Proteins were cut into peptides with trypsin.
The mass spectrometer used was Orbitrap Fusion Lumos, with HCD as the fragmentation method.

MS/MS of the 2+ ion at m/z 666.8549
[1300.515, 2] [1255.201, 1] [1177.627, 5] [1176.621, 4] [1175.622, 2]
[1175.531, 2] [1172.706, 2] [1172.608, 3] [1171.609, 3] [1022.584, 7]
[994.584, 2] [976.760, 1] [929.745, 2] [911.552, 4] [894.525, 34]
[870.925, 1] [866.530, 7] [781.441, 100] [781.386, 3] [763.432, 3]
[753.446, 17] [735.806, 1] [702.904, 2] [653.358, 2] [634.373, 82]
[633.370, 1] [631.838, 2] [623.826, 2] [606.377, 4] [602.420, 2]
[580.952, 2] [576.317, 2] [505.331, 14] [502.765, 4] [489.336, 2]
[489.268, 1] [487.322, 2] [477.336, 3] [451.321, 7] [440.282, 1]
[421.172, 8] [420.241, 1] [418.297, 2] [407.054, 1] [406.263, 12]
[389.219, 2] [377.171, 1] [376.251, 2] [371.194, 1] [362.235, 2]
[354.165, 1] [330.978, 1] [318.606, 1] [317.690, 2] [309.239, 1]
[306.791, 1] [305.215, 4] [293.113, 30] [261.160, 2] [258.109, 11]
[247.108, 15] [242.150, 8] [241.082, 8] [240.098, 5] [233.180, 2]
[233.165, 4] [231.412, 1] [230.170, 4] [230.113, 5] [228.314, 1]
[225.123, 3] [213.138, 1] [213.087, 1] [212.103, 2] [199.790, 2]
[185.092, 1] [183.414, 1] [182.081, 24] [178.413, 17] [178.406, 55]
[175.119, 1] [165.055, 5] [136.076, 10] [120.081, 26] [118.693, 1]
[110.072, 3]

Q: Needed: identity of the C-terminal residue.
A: Y, tyrosine.

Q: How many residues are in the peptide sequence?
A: It contains 8 residues.

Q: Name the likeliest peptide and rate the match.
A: (tmtpro)-TVEFLQEY, probability 0.99

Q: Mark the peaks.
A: y1 182.081, b1 406.263, b2 505.331, b3 634.373, b4 781.441, b5 894.525, b6 1022.584, y2-18 293.113, y3-18 421.172, b2-18 487.322, b4-18 763.432, a2 477.336, a3 606.377, a4 753.446, a5 866.530, a6 994.584, internal QE-28 230.113, internal FL-28 233.165, internal QE-18 240.098, internal LQ 242.150, internal QE 258.109, internal FL 261.160, internal LQE 371.194, internal FLQ 389.219, internal VEFL 489.268, imm F 120.081, imm Y 136.076, whole tag 305.215

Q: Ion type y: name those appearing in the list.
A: y1.